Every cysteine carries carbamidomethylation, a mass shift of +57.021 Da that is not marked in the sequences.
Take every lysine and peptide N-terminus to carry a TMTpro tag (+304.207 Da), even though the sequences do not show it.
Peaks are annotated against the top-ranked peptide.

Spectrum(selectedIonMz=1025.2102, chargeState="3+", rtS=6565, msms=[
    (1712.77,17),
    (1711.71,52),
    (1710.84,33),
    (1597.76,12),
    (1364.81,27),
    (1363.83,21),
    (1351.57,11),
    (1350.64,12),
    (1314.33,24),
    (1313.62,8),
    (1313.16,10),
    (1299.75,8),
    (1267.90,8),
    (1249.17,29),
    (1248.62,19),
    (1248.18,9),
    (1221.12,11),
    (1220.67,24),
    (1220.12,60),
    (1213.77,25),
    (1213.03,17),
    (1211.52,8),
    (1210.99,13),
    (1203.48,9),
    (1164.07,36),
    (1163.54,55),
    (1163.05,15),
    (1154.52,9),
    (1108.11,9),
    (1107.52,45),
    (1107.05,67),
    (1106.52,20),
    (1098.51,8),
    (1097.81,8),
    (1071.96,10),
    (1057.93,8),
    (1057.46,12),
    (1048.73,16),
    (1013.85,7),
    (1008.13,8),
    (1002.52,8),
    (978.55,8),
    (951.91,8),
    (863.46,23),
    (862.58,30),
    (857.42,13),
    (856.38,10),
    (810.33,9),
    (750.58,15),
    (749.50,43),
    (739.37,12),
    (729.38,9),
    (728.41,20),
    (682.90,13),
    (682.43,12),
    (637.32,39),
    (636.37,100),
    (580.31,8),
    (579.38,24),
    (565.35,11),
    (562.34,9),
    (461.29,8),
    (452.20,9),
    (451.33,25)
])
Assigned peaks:
mz,ion
451.33,y1
579.38,y2
636.37,y3
749.50,y4
862.58,y5
1363.83,y10
682.43,y10++
739.37,y11++
565.35,b2
728.41,b3
857.42,b4
1203.48,b8
1350.64,b9
1597.76,b11
1710.84,b12
856.38,b12++
1057.46,b16++
1106.52,b17++
1163.54,b18++
1248.18,b20++
562.34,y2-NH3
580.31,y2 13C
637.32,y3 13C
729.38,b3 13C
750.58,y4 13C
1351.57,b9 13C
Top hit: FIYEGSSDFSCLPTFGVIIGQK
Conf.: high, 99%
Precursor mass error: -1.3 ppm
Share of listed intensity explained: 46%
Cleavages seen: 13 of 21

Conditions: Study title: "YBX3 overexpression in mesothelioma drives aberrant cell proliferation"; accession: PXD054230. Taxonomy: Homo sapiens. The sample: material: cultured cells; mixed conditions: mesothelioma patient-derived cell lines 7T, 8T, 13T and healthy primary control cells. Peptides were generated by digestion with trypsin. Mass spectrometer: Orbitrap Fusion Lumos. Fragmentation method: CID. Fragment tolerance: 0.5 m/z.